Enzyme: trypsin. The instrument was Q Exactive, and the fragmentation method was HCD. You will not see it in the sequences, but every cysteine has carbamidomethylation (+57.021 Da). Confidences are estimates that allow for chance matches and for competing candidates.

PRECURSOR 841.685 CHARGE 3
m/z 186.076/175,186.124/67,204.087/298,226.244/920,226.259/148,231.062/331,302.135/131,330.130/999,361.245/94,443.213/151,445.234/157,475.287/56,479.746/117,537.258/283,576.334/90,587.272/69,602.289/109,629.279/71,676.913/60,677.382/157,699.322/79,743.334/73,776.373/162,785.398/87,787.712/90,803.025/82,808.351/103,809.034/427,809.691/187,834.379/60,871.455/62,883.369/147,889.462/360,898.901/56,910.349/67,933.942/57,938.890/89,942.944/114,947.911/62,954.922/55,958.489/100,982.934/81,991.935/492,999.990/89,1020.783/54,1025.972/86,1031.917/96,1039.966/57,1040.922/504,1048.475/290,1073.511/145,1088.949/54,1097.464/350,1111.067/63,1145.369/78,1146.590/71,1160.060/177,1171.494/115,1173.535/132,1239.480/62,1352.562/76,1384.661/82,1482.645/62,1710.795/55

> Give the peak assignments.
361.245: y3 | 475.287: y4 | 576.334: y5 | 677.382: y6 | 889.462: y8 | 445.234: y8^2+ | 1171.494: y10 | 883.369: y15^2+ | 1040.922: y18^2+ | 1097.464: y19^2+ | 231.062: b2 | 330.130: b3 | 443.213: b4 | 629.279: b6 | 1239.480: b11 | 1352.562: b12 | 871.455: y8-H2O | 958.489: y9-H3PO4 | 479.746: y9-H3PO4^2+ | 1073.511: y10-H3PO4 | 537.258: y10-H3PO4^2+ | 1482.645: y13-H3PO4 | 834.379: y15-H3PO4^2+ | 898.901: y16-H3PO4^2+ | 938.890: y16-H2O^2+ | 991.935: y18-H3PO4^2+ | 1031.917: y18-H2O^2+ | 1048.475: y19-H3PO4^2+ | 1088.949: y19-NH3^2+ | 302.135: a3 | 809.034: parent-H3PO4^3+ | 186.124: GK internal

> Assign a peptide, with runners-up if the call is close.
DDVLGEEGKT[+79.9663]DIDS[+79.9663]PDTTNTIK
Probability correct: 0.99
Next best: none

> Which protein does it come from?
Protein IQ-DOMAIN 32 (IQD32, Q9FXI5), residues 489 to 510; it is shared, with other genes numbering 2.

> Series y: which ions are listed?
y3, y4, y5, y6, y8, y10, y15, y18 and y19.

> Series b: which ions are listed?
b2, b3, b4, b6, b11 and b12.

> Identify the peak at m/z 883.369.
The peak at m/z 883.369 is assigned to y15^2+, which represents the last 15 residues (GKTDIDSPDTTNTIK), charge 2+.